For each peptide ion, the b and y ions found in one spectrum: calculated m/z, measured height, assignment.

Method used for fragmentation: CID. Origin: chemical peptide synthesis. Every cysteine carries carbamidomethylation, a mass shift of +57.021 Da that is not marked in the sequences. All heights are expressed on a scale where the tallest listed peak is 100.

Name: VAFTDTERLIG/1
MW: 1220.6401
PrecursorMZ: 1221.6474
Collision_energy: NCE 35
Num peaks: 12
458.309 23 y4
534.256 3 b5
587.351 9 y5
635.304 5 b6
688.399 100 y6
764.346 3 b7
803.426 8 y7
920.447 39 b8
1033.531 23 b9
1051.542 8 y9
1122.579 1 y10
1146.615 27 b10

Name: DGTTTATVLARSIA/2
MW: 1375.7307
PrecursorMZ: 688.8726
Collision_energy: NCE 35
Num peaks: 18
446.272 14 y4
517.309 12 y5
544.291 27 b11++
547.236 4 b6
552.325 2 y11++
587.807 59 b12++
630.393 65 y6
631.359 20 y13++
644.349 100 b13++
648.284 4 b7
729.462 10 y7
747.352 4 b8
830.509 8 y8
860.436 6 b9
901.547 6 y9
931.473 10 b10
1087.574 14 b11
1174.606 18 b12

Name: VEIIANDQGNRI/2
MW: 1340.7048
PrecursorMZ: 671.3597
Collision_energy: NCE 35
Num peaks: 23
229.118 19 b2
288.203 7 y2
342.202 30 b3
402.246 5 y3
444.220 1 y8++
455.286 17 b4
459.267 23 y4
500.762 4 y9++
526.324 17 b5
557.304 33 y10++
587.326 17 y5
605.812 100 b11++
621.826 6 y11++
640.366 19 b6
702.353 20 y6
755.393 12 b7
816.396 54 y7
883.452 10 b8
887.433 78 y8
940.473 3 b9
1000.517 40 y9
1054.516 7 b10
1113.601 14 y10

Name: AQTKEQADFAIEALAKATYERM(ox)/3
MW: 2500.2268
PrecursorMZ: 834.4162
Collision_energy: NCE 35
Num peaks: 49
301.151 2 b3
322.154 5 y2
429.246 2 b4
436.709 1 b8++
451.197 3 y3
457.724 3 y7++
493.242 4 y8++
510.243 2 b9++
545.762 6 b10++
549.784 5 y9++
558.288 12 b5
585.303 10 y10++
602.304 14 b11++
614.260 11 y4
649.824 9 y11++
666.825 12 b12++
686.347 14 b6
702.344 14 b13++
706.366 6 y12++
715.308 33 y5
741.885 15 y13++
757.384 9 b7
758.886 9 b14++
786.345 76 y6
794.404 14 b15++
815.419 11 y14++
858.452 4 b16++
872.411 21 b8
893.970 16 b17++
908.451 26 y16++
914.440 35 y7
944.494 5 b18++
972.480 42 y17++
985.477 28 y8
1019.479 8 b9
1037.001 100 y18++
1090.516 19 b10
1098.561 11 y9
1101.049 16 y19++
1151.573 59 y20++
1168.598 8 b21++
1169.598 16 y10
1203.600 6 b11
1298.641 19 y11
1332.643 6 b12
1403.680 14 b13
1411.725 2 y12
1516.764 4 b14
1587.801 5 b15

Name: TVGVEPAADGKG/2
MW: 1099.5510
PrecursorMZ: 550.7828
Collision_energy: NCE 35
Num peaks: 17
201.123 16 b2
258.145 5 b3
261.156 3 y3
357.213 11 b4
376.183 3 y4
447.220 2 y5
450.725 8 y10++
486.256 14 b5
500.259 2 y11++
513.267 2 b11++
615.310 32 y7
654.346 1 b7
725.383 4 b8
744.352 37 y8
840.410 5 b9
843.421 4 y9
900.442 100 y10

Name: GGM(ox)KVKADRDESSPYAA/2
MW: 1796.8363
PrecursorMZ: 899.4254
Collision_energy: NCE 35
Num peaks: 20
421.208 17 y4
489.249 8 b5
508.240 6 y5
688.381 6 b7
689.325 8 b13++
724.315 8 y7
768.886 6 y14++
803.408 17 b8
819.383 33 b15++
854.902 100 b16++
959.509 3 b9
995.443 25 y9
1074.536 19 b10
1110.470 11 y10
1181.507 22 y11
1203.579 11 b11
1290.611 6 b12
1309.602 22 y12
1377.643 14 b13
1408.670 8 y13